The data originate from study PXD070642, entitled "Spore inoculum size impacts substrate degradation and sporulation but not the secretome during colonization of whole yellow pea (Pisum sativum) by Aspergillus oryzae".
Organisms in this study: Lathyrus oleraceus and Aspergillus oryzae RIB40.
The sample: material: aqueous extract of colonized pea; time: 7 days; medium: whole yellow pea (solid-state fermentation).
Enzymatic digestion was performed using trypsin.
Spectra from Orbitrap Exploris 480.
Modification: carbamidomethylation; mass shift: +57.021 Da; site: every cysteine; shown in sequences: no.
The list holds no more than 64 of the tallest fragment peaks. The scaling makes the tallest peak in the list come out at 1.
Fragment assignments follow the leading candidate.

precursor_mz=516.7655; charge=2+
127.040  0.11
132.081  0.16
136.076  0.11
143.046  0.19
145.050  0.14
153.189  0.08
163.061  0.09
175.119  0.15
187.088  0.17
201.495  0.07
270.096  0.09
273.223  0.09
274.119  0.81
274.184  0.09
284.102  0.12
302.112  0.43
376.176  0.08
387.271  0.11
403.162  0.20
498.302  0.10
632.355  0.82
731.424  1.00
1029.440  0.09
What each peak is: y1 +R at 175.12, y2 +V at 274.18, y3 +L at 387.27, y5 +NM at 632.36, y6 +V at 731.42, b2 +DW at 302.11, b2-H2O at 284.10, a2 at 274.12
Likeliest peptide: DWVNMLVR [98%]
Molecular formula: C46H73N13O12S | Calculated monoisotopic mass: 1031.5222 Da | Precursor mass error: -5.6 ppm | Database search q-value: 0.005 | Order not shown by the fragments: D1-W2, N4-M5